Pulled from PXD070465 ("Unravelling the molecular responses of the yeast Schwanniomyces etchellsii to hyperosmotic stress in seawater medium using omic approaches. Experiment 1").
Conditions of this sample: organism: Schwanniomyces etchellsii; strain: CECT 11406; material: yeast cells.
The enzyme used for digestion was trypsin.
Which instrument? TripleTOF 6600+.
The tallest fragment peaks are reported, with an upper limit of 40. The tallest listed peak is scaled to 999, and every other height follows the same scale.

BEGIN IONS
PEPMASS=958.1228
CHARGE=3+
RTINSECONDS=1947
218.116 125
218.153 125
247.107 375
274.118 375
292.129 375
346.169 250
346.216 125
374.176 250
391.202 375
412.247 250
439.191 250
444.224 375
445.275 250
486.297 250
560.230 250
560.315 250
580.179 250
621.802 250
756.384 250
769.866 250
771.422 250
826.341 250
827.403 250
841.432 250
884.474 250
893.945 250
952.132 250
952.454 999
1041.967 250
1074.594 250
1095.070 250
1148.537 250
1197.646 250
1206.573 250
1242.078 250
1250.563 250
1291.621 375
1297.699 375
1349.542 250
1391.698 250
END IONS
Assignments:
218.153  y2 +AK
346.216  y3 +Q
445.275  y4 +V
560.315  y5 +D
1074.594  y10
1391.698  y13 +DSD
769.866  y14++ +F
827.403  y15++ +D
1148.537  y20++
292.129  b2 +QY
391.202  b3 +V
274.118  b2-H2O
374.176  b3-NH3
444.224  b4-H2O
560.230  b5-NH3
952.132  prec-H2O+++
952.454  prec-NH3+++
Candidate peptides:
1. QYVADTIEWLDFDSDDASLKDVQAK - 90%
Mods: none
Formula: C127H190N30O46
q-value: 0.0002
Residues the ladder does not order: Q1-Y2, A4-D5, T6-L10, D13-D15, D16-K20, A24-K25